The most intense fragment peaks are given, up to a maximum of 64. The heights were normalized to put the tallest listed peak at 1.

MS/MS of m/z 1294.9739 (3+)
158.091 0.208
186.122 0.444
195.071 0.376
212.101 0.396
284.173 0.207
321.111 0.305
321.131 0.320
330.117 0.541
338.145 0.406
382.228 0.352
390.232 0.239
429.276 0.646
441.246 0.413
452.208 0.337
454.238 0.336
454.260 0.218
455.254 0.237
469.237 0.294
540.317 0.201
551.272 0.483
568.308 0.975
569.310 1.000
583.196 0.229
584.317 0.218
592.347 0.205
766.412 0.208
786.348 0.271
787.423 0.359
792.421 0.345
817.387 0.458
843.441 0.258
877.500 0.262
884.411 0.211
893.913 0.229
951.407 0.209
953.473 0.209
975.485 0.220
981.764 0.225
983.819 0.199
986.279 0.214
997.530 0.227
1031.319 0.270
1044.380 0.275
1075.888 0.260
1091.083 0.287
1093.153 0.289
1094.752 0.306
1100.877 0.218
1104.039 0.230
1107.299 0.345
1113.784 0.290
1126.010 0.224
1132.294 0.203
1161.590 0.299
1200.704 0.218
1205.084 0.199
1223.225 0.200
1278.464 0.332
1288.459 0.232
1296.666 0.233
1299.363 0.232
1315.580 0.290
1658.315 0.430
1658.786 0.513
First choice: NPSGLVPVLENSQGQLIYESAITC(cam)EYLDEAYPGKK [0.60]; none of these [0.40]
Fragment matches: 568.308 is b6 | 429.276 is y4 | 551.272 is b6-NH3 | 1658.315 is y29++ | 441.246 is a5 | 338.145 is b4-H2O | 212.101 is b2 | 792.421 is y7 | 452.208 is b5-NH3 | 454.238 is y8++ | 469.237 is b5 | 877.500 is b9 | 592.347 is y5

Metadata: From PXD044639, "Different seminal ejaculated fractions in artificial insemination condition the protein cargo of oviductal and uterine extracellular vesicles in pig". Derived from Sus scrofa domesticus. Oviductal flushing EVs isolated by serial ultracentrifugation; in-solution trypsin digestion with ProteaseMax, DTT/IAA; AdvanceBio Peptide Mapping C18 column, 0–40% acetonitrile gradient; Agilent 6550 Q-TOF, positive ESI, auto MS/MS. Recorded for this sample: strain: Large White x Landrace crossbred sows; time: day 6 after onset of estrus or insemination; method: Agilent 6550 Q-TOF, reversed-phase C18, positive ESI, auto MS/MS. Digestion enzyme: trypsin. For these spectra the fragmentation method was CID.